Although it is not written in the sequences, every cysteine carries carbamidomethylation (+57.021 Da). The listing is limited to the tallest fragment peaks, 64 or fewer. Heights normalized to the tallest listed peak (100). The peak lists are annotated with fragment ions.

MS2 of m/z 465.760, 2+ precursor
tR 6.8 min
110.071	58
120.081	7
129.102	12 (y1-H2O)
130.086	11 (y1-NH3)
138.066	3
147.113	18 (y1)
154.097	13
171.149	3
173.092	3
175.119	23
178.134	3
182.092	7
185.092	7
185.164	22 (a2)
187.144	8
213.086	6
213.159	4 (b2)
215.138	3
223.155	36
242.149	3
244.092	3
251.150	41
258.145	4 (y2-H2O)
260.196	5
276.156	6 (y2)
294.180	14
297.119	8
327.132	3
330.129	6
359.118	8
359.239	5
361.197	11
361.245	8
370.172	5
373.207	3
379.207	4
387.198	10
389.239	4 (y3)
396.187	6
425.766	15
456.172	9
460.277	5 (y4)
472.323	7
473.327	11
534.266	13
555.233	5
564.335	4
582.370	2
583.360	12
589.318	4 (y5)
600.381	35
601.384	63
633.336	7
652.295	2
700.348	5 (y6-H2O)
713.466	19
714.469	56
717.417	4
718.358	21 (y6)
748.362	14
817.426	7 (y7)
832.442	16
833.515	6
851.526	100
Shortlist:
#1 LVEEALEK (90%)
Modifications: none
Share of listed intensity explained: 15%
Precursor neutral mass: 929.505 Da
Residues whose order the peaks leave open: none

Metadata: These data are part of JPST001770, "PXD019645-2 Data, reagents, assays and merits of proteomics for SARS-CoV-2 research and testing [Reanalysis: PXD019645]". Protein cleavage by trypsin. Spectra were acquired on Orbitrap Fusion Lumos.